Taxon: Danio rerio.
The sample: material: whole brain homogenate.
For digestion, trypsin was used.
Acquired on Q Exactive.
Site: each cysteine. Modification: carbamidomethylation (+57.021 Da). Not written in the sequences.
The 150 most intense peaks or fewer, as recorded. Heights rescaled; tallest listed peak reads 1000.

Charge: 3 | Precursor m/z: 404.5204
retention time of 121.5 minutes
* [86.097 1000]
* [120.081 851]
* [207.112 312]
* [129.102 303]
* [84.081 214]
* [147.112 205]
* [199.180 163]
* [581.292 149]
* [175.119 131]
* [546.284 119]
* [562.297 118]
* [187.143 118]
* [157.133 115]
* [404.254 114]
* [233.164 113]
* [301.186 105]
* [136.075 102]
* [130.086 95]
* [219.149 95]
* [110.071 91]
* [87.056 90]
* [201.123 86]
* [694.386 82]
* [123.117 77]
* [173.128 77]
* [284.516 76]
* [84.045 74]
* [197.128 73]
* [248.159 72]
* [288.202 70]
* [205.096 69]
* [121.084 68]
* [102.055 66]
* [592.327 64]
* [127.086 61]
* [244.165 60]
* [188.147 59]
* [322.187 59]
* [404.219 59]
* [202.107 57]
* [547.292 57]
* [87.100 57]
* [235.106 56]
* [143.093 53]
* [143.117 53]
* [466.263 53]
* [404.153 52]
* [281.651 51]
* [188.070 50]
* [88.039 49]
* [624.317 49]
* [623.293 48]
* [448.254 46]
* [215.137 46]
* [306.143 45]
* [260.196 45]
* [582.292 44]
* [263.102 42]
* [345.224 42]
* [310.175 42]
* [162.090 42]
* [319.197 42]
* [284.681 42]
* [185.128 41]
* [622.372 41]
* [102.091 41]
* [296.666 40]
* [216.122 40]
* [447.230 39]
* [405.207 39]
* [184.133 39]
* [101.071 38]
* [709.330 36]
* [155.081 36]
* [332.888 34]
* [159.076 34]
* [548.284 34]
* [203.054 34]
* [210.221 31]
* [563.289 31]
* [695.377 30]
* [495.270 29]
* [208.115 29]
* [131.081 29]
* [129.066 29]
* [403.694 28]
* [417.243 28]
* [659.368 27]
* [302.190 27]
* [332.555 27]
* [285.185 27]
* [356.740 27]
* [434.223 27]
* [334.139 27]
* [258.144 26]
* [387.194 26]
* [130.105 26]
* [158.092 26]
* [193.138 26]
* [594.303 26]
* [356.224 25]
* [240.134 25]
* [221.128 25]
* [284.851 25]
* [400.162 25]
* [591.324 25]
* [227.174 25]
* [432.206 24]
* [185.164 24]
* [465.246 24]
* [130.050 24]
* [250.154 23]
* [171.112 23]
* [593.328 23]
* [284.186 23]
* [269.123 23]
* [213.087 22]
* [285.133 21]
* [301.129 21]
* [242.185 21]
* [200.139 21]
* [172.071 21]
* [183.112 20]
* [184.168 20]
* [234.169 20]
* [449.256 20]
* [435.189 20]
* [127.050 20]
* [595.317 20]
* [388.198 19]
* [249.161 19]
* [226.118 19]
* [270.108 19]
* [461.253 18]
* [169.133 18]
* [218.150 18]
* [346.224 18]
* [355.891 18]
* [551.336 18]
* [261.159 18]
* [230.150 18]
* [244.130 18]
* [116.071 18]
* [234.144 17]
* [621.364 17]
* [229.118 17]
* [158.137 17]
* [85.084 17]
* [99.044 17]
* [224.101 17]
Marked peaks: 147.112 y(1) +K, 310.175 y(2) +Y, 447.230 y(3) +H, 594.303 y(4) +F, 709.330 y(5) +D, 432.206 y(7)^2+ +GP, 235.106 b(2) +SF, 129.102 y(1)-18, 130.086 y(1)-17, 207.112 a(2), 269.123 internal NGP, 270.108 internal GPD, 400.162 internal DFH, 84.081 K-17 immonium, 87.056 N immonium, 88.039 D immonium, 110.071 H immonium, 120.081 F immonium, 136.075 Y immonium, 85.084 K-17 immonium 13C, 121.084 F immonium 13C, 130.105 y(1)-18 13C, 208.115 a(2) 13C
Leading candidate: SFNGPDFHYK [confident, 99%]
Mods: none | Mass error: -1.1 ppm | Cleavages seen: 7 of 9 | Protein: Neural cell adhesion molecule L1 (l1cama, Q6U7I4) | Residues: 752-761 | Protein's organism: Danio rerio | Order taken from the database: S1-F2, G4-P5